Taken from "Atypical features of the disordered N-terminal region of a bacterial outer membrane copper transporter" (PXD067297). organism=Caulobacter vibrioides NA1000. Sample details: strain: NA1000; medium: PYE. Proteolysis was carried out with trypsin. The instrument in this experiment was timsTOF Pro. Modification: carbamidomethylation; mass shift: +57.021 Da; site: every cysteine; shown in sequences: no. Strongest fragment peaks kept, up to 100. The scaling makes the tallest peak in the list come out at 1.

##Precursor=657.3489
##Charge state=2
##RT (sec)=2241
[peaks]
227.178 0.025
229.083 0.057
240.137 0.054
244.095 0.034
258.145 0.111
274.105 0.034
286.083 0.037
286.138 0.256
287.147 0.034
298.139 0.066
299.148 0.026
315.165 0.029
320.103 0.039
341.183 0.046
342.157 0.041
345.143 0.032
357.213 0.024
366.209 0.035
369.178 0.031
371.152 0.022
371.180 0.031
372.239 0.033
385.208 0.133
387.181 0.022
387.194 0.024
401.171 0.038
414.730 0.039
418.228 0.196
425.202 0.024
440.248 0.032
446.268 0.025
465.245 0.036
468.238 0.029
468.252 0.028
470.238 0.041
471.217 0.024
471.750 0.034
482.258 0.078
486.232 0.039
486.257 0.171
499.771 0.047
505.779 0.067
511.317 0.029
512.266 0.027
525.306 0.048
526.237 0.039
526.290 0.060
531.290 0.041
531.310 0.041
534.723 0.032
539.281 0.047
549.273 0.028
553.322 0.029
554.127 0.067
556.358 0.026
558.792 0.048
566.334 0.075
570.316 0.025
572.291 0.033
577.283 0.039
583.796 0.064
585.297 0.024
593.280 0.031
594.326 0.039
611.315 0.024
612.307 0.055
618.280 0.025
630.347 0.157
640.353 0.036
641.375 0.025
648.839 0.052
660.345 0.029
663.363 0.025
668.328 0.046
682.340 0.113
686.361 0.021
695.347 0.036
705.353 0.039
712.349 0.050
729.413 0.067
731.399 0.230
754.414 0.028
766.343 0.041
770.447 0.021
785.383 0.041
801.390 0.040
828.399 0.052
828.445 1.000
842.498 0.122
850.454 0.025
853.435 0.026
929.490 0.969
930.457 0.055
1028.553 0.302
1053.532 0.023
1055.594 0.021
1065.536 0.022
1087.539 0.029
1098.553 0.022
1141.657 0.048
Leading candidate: DGLVTPAELAEAK [99%]
PTMs: none
Precursor error: -3.2 ppm
Share of listed intensity explained: 55%
Taxon: Caulobacter vibrioides
Residues the ladder does not order: D1-G2, A10-K13
Peak annotations: [(258.145, "a3"), (286.138, "b3"), (298.139, "internal PAE"), (357.213, "a4"), (385.208, "b4"), (414.730, "y8^2"), (418.228, "y4"), (465.245, "y9^2"), (468.252, "b5-H2O"), (482.258, "internal PAELA"), (486.257, "b5"), (505.779, "y10-H2O^2"), (531.310, "y5"), (648.839, "precursor-NH3^2"), (660.345, "y6"), (731.399, "y7"), (828.445, "y8"), (929.490, "y9"), (1028.553, "y10"), (1141.657, "y11")]